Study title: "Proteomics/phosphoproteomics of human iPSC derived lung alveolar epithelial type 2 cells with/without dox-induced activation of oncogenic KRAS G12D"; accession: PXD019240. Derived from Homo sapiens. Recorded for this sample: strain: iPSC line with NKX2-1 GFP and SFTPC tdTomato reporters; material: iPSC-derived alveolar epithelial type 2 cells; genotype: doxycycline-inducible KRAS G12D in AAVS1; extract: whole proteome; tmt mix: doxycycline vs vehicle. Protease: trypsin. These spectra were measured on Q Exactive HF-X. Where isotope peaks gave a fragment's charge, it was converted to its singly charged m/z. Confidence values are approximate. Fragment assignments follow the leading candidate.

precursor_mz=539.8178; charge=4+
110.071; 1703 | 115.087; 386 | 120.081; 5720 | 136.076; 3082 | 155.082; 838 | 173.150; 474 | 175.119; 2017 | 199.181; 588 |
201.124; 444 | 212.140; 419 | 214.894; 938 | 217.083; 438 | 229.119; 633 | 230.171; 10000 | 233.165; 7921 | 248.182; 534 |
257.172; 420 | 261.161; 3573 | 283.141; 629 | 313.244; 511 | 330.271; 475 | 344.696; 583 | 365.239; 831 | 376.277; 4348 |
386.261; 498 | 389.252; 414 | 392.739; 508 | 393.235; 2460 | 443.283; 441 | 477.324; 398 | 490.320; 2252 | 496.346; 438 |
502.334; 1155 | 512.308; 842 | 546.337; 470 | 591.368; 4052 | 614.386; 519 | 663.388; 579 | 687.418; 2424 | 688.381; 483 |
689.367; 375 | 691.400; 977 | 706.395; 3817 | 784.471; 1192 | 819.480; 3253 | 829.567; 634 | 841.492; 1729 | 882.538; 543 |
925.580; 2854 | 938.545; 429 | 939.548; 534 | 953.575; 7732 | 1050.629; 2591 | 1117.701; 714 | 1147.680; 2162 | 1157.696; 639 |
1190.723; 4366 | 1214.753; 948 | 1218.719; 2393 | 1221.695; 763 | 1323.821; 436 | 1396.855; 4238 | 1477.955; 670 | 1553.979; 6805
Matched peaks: 175.119 (y1+); 230.171 (intact tag); 283.141 (int(PGQ)); 389.252 (y3+); 392.739 (y7++); 502.334 (y4+); 687.418 (y6+); 784.471 (y7+); 841.492 (y8+); 882.538 (b6+); 925.580 (a7+); 938.545 (y9+); 953.575 (b7+); 1050.629 (b8+); 1147.680 (b9+); 1190.723 (a10+); 1218.719 (b10+)
Rank 1: [TMT6plex]-LQSRPAAPPAPGPGQLTLR
Reliability: confident, 99%
PTMs: a TMT 6/10/11-plex tag on the N-terminus
Precursor mass error: -0.4 ppm
Share of listed intensity explained: 37%
Bond coverage: 11 of 18
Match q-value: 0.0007
Source protein: Synaptic vesicle membrane protein VAT-1 homolog (VAT1, Q99536)
Residues: 64-82
Protein's organism: Homo sapiens
Neutral mass: 2155.242 Da
Residues whose order the peaks leave open: L1-A6, G14-Q15, T17-L18